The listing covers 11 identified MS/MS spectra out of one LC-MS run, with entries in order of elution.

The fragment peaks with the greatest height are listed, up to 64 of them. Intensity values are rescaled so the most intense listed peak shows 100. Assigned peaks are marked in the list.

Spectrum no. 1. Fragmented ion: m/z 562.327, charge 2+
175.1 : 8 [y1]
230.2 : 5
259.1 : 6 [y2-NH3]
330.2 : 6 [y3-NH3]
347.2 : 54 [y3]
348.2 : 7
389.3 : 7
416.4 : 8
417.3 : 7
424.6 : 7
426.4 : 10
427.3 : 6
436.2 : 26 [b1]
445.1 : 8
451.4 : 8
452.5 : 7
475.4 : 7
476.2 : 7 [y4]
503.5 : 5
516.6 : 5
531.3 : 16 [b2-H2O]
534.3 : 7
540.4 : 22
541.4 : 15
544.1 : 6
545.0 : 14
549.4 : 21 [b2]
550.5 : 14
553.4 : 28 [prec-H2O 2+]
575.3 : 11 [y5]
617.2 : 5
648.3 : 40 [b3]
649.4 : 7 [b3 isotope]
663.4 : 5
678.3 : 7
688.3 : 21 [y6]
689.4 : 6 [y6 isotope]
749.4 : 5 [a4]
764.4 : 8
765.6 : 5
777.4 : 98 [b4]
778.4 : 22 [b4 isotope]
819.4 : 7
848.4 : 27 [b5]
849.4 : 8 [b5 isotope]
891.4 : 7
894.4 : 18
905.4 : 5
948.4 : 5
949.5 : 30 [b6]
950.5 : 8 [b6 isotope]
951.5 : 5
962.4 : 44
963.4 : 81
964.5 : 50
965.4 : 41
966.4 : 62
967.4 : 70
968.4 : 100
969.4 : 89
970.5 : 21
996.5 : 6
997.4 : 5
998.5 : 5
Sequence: [+304.2071]-MLVEATR (99%)
Monoisotopic mass: 1122.6392 Da
Explained intensity: 36%
Backbone bonds with an ion: 6 of 6
Measured neutral mass: 1122.639 Da

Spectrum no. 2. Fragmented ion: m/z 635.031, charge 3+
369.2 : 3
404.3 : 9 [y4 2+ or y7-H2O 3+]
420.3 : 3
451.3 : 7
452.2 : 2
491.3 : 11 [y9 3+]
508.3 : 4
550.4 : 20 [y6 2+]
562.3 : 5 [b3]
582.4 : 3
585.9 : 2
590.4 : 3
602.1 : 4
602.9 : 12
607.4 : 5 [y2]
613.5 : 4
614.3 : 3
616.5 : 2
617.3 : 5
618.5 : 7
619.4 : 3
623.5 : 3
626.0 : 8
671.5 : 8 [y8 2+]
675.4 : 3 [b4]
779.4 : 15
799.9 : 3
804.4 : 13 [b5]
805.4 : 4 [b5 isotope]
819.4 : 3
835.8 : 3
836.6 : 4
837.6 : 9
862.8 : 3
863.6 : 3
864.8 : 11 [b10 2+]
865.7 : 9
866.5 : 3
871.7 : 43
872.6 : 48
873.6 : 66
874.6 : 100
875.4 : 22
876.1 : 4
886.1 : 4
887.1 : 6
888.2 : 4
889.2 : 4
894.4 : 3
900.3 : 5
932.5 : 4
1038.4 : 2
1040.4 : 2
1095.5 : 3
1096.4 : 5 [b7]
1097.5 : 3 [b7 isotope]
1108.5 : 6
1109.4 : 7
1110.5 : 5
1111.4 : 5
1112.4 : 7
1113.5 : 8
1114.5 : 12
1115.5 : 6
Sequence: [+304.2071]-GAELEYESLK[+304.2071]R (90%)
Monoisotopic mass: 1902.0708 Da
Explained intensity: 16%
Backbone bonds with an ion: 7 of 10
Measured neutral mass: 1902.071 Da

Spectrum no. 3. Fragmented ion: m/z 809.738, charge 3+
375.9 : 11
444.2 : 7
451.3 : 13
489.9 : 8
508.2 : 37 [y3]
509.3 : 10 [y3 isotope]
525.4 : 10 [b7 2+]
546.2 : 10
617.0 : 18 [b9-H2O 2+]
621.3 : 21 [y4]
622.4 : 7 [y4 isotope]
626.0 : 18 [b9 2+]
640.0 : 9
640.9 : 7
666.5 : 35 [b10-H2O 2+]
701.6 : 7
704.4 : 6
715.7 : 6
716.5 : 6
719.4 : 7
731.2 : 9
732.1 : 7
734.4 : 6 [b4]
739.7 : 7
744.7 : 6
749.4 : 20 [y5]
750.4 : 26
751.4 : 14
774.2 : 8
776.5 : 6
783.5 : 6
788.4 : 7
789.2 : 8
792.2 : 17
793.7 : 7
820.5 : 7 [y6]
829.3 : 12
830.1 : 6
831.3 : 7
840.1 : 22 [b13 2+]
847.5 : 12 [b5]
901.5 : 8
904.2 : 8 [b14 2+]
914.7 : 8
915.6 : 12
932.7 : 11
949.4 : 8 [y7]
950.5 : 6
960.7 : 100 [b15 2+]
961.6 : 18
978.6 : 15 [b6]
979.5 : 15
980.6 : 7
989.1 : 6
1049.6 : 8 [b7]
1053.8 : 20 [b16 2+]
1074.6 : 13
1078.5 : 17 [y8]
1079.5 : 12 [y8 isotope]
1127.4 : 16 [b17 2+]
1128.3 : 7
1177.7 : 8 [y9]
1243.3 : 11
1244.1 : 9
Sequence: [+304.2071]-SNLDLMANSVEEAQIWM[+15.9949]R (99%)
Monoisotopic mass: 2426.1895 Da
Explained intensity: 53%
Backbone bonds with an ion: 13 of 17
Measured neutral mass: 2426.192 Da

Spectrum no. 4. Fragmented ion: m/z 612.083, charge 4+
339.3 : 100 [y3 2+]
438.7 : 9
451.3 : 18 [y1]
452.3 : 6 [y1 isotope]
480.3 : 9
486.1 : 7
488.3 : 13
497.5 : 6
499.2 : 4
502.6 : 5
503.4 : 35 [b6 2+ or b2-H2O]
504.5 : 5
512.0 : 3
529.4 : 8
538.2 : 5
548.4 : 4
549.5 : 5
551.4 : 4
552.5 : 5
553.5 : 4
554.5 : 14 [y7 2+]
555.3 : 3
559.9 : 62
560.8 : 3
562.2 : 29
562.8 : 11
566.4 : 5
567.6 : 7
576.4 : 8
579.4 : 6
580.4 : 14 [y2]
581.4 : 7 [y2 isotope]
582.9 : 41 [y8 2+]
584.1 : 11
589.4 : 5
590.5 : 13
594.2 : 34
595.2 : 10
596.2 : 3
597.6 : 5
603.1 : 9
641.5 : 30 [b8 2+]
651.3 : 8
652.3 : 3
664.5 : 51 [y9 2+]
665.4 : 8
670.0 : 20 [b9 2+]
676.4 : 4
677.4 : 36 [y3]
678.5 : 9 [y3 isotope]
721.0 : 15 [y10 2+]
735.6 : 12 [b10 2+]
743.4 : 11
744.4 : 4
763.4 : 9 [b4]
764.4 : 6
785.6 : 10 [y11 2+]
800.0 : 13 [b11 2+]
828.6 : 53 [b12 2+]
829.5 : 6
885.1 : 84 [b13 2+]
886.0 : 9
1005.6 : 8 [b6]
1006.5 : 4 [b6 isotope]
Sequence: [+304.2071]-TDIELEIYGMEGIPEK[+304.2071] (99%)
Monoisotopic mass: 2444.3006 Da
Explained intensity: 61%
Backbone bonds with an ion: 12 of 15
Measured neutral mass: 2444.303 Da

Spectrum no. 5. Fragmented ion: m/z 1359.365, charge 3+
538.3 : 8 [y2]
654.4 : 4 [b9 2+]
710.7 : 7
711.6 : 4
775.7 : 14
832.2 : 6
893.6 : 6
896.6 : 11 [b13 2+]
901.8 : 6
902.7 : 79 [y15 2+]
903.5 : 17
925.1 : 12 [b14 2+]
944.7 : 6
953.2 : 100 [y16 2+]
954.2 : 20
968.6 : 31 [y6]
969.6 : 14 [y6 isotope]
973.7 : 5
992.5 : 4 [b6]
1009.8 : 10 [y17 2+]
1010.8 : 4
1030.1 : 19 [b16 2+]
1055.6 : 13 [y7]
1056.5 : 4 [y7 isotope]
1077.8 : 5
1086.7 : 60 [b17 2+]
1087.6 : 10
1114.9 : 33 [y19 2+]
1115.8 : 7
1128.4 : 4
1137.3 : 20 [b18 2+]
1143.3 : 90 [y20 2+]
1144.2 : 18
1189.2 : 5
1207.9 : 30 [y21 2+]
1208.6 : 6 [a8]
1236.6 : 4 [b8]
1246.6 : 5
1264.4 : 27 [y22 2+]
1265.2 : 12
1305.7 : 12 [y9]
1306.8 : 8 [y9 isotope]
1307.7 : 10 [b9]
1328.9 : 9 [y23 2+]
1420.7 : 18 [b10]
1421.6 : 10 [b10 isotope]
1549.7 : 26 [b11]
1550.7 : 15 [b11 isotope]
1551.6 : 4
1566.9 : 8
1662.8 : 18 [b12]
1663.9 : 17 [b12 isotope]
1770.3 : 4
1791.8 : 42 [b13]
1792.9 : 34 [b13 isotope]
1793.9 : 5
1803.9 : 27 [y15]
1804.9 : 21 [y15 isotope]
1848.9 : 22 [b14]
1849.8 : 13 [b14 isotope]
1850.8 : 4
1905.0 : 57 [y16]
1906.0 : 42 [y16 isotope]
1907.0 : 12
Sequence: [+304.2071]-LDDQSEDEALELEGPLITPGSGSIYSSPGLYSK[+304.2071] (90%)
Monoisotopic mass: 4075.0658 Da
Explained intensity: 83%
Backbone bonds with an ion: 15 of 32
Measured neutral mass: 4075.073 Da

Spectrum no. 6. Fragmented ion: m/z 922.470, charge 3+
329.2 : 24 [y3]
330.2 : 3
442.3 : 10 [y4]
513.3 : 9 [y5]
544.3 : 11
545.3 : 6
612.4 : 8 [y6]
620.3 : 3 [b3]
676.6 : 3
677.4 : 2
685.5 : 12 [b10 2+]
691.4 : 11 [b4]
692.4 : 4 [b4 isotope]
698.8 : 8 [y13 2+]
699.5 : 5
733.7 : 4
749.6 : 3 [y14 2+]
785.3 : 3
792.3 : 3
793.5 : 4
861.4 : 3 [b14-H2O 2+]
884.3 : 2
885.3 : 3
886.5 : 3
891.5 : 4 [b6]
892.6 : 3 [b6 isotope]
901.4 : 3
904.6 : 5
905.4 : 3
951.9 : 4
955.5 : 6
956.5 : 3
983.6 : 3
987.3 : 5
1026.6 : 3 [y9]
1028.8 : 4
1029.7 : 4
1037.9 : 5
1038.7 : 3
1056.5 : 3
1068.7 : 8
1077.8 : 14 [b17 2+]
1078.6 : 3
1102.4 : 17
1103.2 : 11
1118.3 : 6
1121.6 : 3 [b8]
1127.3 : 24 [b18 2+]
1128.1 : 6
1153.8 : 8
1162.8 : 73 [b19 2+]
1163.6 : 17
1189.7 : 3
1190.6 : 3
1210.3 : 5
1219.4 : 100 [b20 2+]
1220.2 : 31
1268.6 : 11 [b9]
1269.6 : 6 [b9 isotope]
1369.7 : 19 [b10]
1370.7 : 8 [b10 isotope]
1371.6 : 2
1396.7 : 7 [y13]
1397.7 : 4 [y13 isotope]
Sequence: [+304.2071]-SEVASLDDFTPSGEWDIVALPGR (99%)
Monoisotopic mass: 2764.3880 Da
Explained intensity: 62%
Backbone bonds with an ion: 11 of 22
Measured neutral mass: 2764.388 Da

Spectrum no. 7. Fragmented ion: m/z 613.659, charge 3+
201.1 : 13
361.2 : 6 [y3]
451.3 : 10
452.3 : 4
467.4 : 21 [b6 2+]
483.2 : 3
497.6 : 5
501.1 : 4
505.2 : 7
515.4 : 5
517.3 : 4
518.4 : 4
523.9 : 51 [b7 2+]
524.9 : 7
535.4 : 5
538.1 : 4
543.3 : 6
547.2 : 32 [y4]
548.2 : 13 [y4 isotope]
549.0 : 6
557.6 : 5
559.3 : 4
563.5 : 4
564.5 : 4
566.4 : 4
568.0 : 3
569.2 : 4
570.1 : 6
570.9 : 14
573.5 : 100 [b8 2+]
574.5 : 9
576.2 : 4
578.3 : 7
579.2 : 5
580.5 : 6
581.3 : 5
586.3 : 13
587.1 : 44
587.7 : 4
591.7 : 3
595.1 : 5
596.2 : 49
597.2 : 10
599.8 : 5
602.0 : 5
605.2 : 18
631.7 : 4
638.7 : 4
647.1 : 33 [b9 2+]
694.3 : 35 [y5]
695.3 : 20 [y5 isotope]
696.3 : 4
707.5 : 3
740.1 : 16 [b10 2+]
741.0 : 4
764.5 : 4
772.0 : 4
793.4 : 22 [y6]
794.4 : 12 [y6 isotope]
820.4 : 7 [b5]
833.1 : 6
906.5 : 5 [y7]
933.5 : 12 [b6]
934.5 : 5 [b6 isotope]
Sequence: [+304.2071]-VDDDALLVFWDAR (90%)
Monoisotopic mass: 1837.9535 Da
Explained intensity: 52%
Backbone bonds with an ion: 6 of 12
Measured neutral mass: 1837.955 Da

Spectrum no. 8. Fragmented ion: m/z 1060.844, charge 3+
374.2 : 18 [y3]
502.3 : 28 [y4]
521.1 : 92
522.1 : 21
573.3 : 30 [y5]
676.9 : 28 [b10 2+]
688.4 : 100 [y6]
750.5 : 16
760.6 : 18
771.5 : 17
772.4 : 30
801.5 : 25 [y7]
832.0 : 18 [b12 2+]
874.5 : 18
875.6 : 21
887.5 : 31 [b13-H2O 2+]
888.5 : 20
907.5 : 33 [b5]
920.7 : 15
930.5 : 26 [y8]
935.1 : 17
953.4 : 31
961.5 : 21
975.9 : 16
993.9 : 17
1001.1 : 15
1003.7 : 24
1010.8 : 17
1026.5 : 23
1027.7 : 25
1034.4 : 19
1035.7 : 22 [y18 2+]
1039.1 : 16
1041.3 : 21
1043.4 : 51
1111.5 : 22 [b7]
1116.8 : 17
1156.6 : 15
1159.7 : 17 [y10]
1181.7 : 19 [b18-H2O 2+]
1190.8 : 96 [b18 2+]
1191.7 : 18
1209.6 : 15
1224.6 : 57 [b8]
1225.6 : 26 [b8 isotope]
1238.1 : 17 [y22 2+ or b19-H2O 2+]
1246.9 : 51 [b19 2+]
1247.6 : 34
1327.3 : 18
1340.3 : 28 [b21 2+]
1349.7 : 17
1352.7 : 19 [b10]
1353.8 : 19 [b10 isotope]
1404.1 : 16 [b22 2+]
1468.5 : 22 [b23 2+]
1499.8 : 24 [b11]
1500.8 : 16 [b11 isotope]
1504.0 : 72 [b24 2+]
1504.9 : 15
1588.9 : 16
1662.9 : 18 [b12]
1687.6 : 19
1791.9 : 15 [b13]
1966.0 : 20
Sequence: [+304.2071]-EIC[+57.0215]EAFGLGAFYEETTQELDAQQAR (99%)
Monoisotopic mass: 3179.5042 Da
Explained intensity: 54%
Backbone bonds with an ion: 16 of 24
Measured neutral mass: 3179.510 Da

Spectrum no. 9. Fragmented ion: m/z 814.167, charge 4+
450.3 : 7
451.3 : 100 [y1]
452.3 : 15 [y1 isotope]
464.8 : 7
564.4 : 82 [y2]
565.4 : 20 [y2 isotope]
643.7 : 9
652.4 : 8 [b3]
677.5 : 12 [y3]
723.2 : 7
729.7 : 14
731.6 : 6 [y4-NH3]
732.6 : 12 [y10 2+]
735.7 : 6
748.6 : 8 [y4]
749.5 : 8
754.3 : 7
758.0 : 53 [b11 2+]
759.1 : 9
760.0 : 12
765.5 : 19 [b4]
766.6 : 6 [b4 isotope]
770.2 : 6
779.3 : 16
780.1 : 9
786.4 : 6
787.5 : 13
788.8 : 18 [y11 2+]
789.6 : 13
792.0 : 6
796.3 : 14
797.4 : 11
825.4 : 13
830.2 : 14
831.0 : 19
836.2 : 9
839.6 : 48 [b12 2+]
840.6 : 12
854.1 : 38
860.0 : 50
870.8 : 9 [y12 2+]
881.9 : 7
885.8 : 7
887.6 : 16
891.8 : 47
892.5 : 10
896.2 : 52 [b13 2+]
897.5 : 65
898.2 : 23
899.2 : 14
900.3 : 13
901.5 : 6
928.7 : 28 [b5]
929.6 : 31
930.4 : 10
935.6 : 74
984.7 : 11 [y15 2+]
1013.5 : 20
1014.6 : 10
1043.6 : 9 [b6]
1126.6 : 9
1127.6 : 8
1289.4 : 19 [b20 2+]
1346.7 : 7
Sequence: [+304.2071]-AFELYDQDGNGYIDENELDALLK[+304.2071] (99%)
Monoisotopic mass: 3252.6323 Da
Explained intensity: 43%
Backbone bonds with an ion: 12 of 22
Measured neutral mass: 3252.639 Da

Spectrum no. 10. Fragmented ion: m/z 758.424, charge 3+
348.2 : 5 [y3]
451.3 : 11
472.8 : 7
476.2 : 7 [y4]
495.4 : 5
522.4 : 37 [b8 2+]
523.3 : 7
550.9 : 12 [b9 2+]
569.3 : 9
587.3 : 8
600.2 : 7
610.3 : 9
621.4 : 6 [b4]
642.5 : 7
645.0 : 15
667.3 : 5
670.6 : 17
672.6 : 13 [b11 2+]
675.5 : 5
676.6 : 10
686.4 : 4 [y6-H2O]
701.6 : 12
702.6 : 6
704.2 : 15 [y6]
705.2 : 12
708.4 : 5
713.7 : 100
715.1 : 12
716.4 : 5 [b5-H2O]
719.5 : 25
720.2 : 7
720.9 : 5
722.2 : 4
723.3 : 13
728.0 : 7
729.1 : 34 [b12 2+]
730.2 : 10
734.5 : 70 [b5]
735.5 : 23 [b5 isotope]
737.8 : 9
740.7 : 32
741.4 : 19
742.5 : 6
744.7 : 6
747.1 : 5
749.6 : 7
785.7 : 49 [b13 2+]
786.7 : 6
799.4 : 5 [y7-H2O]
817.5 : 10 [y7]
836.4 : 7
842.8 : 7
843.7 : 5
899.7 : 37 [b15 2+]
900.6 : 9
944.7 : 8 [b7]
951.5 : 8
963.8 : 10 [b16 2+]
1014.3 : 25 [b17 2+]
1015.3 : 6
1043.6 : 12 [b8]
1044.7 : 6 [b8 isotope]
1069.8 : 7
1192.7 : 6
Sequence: [+304.2071]-SGATIPLVGQDIIDLQTEV (90%)
Monoisotopic mass: 2272.2487 Da
Explained intensity: 45%
Backbone bonds with an ion: 11 of 18
Measured neutral mass: 2272.250 Da

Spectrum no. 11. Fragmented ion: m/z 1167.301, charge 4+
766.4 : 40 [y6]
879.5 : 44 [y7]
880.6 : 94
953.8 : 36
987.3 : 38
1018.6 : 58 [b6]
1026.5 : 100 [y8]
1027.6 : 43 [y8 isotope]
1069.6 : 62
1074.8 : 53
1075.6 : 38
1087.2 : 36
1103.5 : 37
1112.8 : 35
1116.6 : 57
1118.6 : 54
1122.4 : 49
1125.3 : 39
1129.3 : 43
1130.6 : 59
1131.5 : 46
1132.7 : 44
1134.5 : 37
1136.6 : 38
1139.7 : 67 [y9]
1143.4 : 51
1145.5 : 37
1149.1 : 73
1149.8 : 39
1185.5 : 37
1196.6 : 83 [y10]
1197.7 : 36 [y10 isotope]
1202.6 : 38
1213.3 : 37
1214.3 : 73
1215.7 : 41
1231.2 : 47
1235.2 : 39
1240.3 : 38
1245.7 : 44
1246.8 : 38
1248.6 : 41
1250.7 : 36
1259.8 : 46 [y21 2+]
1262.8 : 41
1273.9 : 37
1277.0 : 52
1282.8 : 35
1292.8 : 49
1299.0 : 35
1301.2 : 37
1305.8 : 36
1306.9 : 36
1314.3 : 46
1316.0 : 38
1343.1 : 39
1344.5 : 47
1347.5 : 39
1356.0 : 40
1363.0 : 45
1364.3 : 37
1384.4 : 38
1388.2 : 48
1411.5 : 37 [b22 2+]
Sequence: [+304.2071]-QLETNQLDMDATLEELSVQQETEDQNYGIFLEMMEAR (90%)
Monoisotopic mass: 4665.1733 Da
Explained intensity: 19%
Backbone bonds with an ion: 8 of 36
Measured neutral mass: 4665.175 Da

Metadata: Species sampled: Homo sapiens. Experimental condition: material: retina (macular punch inferior to fovea); mixed in multiplex: post-mortem interval 12 h and 18 h, 7 donors; fraction: high pH fraction 23% acetonitrile. Digestion of the proteins employed trypsin. Fragmentation was carried out by CID, with Orbitrap Eclipse as the instrument. Fragment tolerance: 0.5 m/z.